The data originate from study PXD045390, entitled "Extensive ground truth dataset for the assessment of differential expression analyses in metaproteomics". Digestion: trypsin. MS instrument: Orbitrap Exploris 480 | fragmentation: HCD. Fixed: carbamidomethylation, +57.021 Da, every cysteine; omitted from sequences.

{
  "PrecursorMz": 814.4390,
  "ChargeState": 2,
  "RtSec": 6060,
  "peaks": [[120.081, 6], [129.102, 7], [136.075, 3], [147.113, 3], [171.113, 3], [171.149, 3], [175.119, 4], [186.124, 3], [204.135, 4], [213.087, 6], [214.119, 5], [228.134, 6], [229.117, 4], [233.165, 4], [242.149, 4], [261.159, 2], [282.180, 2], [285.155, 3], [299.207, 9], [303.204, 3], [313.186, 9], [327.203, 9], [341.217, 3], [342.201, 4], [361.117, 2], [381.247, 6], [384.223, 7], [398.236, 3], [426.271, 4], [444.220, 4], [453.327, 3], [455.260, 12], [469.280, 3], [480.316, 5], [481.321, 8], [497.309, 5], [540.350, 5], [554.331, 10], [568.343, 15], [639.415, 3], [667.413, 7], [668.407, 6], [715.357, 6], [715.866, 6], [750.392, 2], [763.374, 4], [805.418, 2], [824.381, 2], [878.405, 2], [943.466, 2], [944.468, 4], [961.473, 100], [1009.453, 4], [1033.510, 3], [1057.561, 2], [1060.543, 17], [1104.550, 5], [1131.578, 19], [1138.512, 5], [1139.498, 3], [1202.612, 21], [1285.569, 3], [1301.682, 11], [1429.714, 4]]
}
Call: IGGVVAAVPTPFTENR
Confidence in the match: 0.99
Next best: none
Modifications: none
Molecular formula: C73H118N20O22
Precursor error: -5.8 ppm
Cleavages seen: 9 of 15
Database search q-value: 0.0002
Observed mass: 1626.863 Da
Stretches of unproven order: I1-G2, P9-T10, P11-N15
Annotated peaks:
961.47 y8
1202.61 y11
1131.58 y10
1060.54 y9
568.34 b7
1301.68 y12
313.19 int. GGVV
299.21 a4
327.20 b4
667.41 b8
120.08 imm. F
228.13 b3
497.31 b6
214.12 int. GGV
540.35 a7
426.27 b5
242.15 int. VAA
175.12 y1
763.37 y6
639.42 a8
171.11 b2
341.22 int. VVAA
943.47 y8-18